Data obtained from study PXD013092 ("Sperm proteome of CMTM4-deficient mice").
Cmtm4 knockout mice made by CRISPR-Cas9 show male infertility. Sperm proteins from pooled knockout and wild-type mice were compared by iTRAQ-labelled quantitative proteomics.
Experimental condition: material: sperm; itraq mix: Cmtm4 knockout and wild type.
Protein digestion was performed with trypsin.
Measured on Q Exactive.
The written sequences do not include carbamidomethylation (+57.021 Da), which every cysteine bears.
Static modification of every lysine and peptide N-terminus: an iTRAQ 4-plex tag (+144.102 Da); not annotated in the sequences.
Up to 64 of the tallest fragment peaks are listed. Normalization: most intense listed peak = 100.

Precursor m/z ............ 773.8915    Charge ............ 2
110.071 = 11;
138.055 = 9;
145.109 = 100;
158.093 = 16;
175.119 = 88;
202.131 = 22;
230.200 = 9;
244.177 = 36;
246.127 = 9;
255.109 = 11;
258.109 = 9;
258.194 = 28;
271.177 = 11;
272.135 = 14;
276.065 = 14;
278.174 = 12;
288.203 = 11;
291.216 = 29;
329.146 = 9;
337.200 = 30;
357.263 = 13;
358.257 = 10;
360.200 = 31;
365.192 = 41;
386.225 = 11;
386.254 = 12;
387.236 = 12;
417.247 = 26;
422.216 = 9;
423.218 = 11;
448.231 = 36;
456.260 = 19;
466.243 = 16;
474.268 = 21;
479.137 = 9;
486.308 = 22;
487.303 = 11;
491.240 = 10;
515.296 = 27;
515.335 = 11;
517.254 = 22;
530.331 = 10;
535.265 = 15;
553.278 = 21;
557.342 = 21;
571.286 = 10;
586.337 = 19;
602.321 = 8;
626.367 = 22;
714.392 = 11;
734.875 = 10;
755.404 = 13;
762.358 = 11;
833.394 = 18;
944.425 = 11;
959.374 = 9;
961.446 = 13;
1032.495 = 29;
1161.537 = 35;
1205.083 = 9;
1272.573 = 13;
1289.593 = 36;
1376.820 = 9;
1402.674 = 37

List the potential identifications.
LQEAQACIEANR
ID confidence: high

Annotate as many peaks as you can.
175.119 = y1+, 360.200 = y3+, 602.321 = y5+, 762.358 = y6+, 833.394 = y7+, 961.446 = y8+, 1032.495 = y9+, 1161.537 = y10+, 1289.593 = y11+, 258.194 = b1+, 386.254 = b2+, 515.296 = b3+, 586.337 = b4+, 714.392 = b5+, 158.093 = y1-NH3+, 272.135 = y2-NH3+, 944.425 = y8-NH3+, 1272.573 = y11-NH3+, 230.200 = a1+, 358.257 = a2+, 487.303 = a3+, 329.146 = int QEA, 145.109 = tag ion

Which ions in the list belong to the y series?
y1, y3, y5, y6, y7, y8, y9, y10 and y11.

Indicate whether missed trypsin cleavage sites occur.
Missed cleavages: none.

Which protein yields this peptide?
Outer dynein arm-docking complex subunit 2 (Odad2, B2RY50), residues 119 to 130.